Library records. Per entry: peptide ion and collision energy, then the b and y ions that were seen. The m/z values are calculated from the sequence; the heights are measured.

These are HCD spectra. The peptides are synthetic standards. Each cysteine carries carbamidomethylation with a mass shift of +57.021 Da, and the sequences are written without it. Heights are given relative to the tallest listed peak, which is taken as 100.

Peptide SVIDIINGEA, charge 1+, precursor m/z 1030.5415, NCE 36
187.108;100 (b2)
300.192;22 (b3)
415.219;100 (b4)
528.303;12 (b5)

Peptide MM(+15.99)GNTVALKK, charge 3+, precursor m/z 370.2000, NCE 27
147.113;12 (y1)
194.650;1 (y3(2+))
230.168;9 (y4(2+))
275.208;27 (y2)
279.083;10 (b2)
279.702;2 (y5(2+))
330.226;1 (y6(2+))
336.105;3 (b3)
387.248;1 (y7(2+))
388.292;15 (y3)
415.758;6 (y8(2+))
450.148;13 (b4)
459.329;100 (y4)
489.276;9 (y9(2+))
551.195;33 (b5)
558.397;9 (y5)
650.264;1 (b6)
659.445;4 (y6)
773.488;1 (y7)
830.509;2 (y8)

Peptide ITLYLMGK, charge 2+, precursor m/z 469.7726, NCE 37
147.113;16 (y1)
204.134;71 (y2)
215.139;56 (b2)
328.223;1 (b3)
335.175;100 (y3)
448.259;51 (y4)
491.286;10 (b4)
611.322;39 (y5)
724.406;24 (y6)
825.454;18 (y7)

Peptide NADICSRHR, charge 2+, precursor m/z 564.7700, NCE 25
175.119;51 (y1)
186.087;7 (b2)
312.178;16 (y2)
358.174;3 (y5(2+))
414.716;100 (y6(2+))
472.230;11 (y7(2+))
507.749;5 (y8(2+))
555.311;33 (y4)
817.362;11 (b7)
954.421;35 (b8)

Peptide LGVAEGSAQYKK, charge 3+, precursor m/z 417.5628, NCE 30
147.113;23 (y1)
171.113;52 (b2)
270.181;10 (b3)
275.208;14 (y2)
319.187;7 (y5(2+))
362.703;3 (y6(2+))
391.214;23 (y7(2+))
438.271;20 (y3)
455.735;23 (y8(2+))
491.254;79 (y9(2+))
540.788;14 (y10(2+))
566.330;14 (y4)
569.299;49 (y11(2+))
637.367;17 (y5)
724.399;15 (y6)
781.420;100 (y7)
910.463;42 (y8)
981.500;53 (y9)

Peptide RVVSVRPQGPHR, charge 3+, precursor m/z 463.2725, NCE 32
175.119;72 (y1)
346.185;7 (y6(2+))
349.227;28 (b6(2+))
355.245;7 (b3)
466.252;16 (y4)
490.293;14 (b9(2+))
541.346;13 (b5)
566.820;26 (y10(2+))
607.349;100 (b11(2+))
616.355;55 (y11(2+))
691.363;31 (y6)

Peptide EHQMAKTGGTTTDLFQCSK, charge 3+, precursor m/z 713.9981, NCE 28
147.113;2 (y1)
234.145;2 (y2)
267.109;25 (b2)
394.175;8 (y3)
395.167;11 (b3)
499.734;2 (y8(2+))
521.243;1 (b10(2+))
522.234;7 (y4)
526.208;1 (b4)
571.767;2 (b11(2+))
597.245;5 (b5)
669.302;17 (y5)
679.804;6 (b13(2+))
708.327;100 (y13(2+))
736.346;4 (b14(2+))
772.375;4 (y14(2+))
782.387;9 (y6)
807.893;7 (y15(2+))
873.413;20 (y16(2+))
873.909;14 (b16(2+))
897.413;13 (y7)
937.443;32 (y17(2+))
998.461;15 (y8)
1099.509;6 (y9)
1257.578;2 (y11)
1314.599;2 (y12)

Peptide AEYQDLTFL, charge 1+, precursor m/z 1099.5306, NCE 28
201.087;32 (b2)
279.170;16 (y2)
364.150;38 (b3)
492.209;26 (b4)
607.236;100 (b5)
720.320;61 (b6)
736.388;9 (y6)
821.368;62 (b7)
968.436;29 (b8)

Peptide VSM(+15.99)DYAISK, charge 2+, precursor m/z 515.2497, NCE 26
147.113;7 (y1)
187.108;28 (b2)
234.145;28 (y2)
334.143;2 (b3)
347.229;9 (y3)
418.266;11 (y4)
422.199;24 (y7(2+))
449.170;4 (b4)
465.715;77 (y8(2+))
581.329;16 (y5)
612.233;2 (b5)
683.271;4 (b6)
696.356;50 (y6)
796.355;3 (b7)
843.392;64 (y7)
930.424;100 (y8)

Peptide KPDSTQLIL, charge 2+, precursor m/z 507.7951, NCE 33
132.102;14 (y1)
226.155;1 (b2)
245.186;12 (y2)
265.134;1 (b5(2+))
329.164;6 (b6(2+))
341.182;2 (b3)
385.706;2 (b7(2+))
428.214;1 (b4)
529.262;5 (b5)
657.320;65 (b6)
770.404;100 (b7)
883.488;12 (b8)

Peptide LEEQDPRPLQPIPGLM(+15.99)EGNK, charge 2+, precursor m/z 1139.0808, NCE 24
318.177;3 (y3)
447.220;1 (y4)
594.255;2 (y5)
615.262;13 (b5)
831.953;100 (y15(2+))
861.413;12 (y8)
868.416;1 (b7)
953.496;1 (y17(2+))
1018.018;4 (y18(2+))
1071.550;3 (y10)
1078.553;1 (b9)
1206.611;3 (b10)
1409.746;1 (y13)
1416.748;12 (b12)
1662.900;8 (y15)
1683.906;1 (b15)
1959.984;1 (b17)

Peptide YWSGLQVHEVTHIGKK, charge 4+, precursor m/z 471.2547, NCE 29
147.113;64 (y1)
275.208;12 (y2)
332.229;16 (y3)
350.150;36 (b2)
445.313;10 (y4)
463.605;17 (y12(3+))
482.612;18 (y13(3+))
511.623;100 (y14(3+))
524.799;59 (y9(2+))
573.649;12 (y15(3+))
574.333;43 (y10(2+))
579.302;11 (b15(3+))
600.296;9 (b10(2+))
638.362;49 (y11(2+))
694.904;41 (y12(2+))
723.415;52 (y13(2+))
766.931;50 (y14(2+))
782.488;15 (y7)
911.531;12 (y8)
1048.590;11 (y9)

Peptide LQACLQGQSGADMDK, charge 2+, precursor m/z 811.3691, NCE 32
147.113;14 (y1)
242.150;100 (b2)
262.140;16 (y2)
313.187;27 (b3)
393.180;22 (y3)
473.218;19 (b4)
508.207;14 (y4)
579.244;12 (y5)
636.266;27 (y6)
723.298;56 (y7)
851.356;12 (y8)
908.378;83 (y9)
1036.436;36 (y10)
1149.521;33 (y11)
1309.551;33 (y12)
1380.588;80 (y13)

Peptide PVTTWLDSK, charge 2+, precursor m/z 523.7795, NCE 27
147.113;3 (y1)
197.128;33 (b2)
234.145;25 (y2)
298.176;9 (b3)
349.172;5 (y3)
399.224;3 (b4)
425.719;1 (y7(2+))
462.256;5 (y4)
585.303;2 (b5)
648.335;9 (y5)
698.387;2 (b6)
749.383;14 (y6)
813.414;10 (b7)
850.430;100 (y7)
900.446;1 (b8)
949.499;21 (y8)